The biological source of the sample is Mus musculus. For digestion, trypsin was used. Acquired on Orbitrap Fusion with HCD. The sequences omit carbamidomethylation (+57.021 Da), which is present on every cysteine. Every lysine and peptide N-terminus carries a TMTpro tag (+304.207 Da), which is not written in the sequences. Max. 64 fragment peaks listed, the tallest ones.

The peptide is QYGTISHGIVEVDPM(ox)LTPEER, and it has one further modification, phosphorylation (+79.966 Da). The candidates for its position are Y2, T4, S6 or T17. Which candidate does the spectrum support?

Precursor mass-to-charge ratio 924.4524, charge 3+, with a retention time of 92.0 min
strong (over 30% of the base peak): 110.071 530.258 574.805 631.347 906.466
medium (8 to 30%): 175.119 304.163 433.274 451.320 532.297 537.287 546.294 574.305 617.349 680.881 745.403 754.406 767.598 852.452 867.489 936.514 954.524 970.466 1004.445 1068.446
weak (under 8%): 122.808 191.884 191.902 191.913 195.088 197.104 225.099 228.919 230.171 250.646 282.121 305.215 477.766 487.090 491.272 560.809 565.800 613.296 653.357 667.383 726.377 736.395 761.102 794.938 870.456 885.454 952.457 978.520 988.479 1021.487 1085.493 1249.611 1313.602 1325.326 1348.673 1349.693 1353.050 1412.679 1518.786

The modification lies on T17, hence QYGTISHGIVEVDPM(ox)LT(ph)PEER. The signal assigned to b8 2+ at 574.805, b9 2+ at 631.347 and b13 2+ at 852.452 is compatible with T17 and not with S6. Modification at T17 explains b8 2+ at 574.805, b9 2+ at 631.347 and b13 2+ at 852.452; modification at T4 does not. The modification must be on T17, not on Y2, to fit b8 2+ at 574.805, b9 2+ at 631.347 and b13 2+ at 852.452.

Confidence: 99%
Identified fragments:
m/z 175.119: y1
m/z 304.163: y2
m/z 530.258: y4
m/z 1068.446: y8
m/z 433.274: b1
m/z 653.357: b3
m/z 754.406: b4
m/z 867.489: b5
m/z 954.524: b6
m/z 546.294: b7 2+
m/z 574.805: b8 2+
m/z 631.347: b9 2+
m/z 680.881: b10 2+
m/z 745.403: b11 2+
m/z 794.938: b12 2+
m/z 852.452: b13 2+
m/z 613.296: y5-H3PO4
m/z 726.377: y6-H3PO4
m/z 970.466: y8-H3PO4
m/z 1004.445: y8-CH4SO
m/z 1085.493: y9-H3PO4
m/z 1313.602: y11-H3PO4
m/z 1412.679: y12-H3PO4
m/z 736.395: b4-H2O
m/z 936.514: b6-H2O
m/z 537.287: b7-H2O 2+
m/z 565.800: b8-H2O 2+
m/z 195.088: int HG
m/z 197.104: int SH-CO
m/z 225.099: int SH
m/z 282.121: int SHG
m/z 110.071: immonium H
m/z 305.215: cleaved tag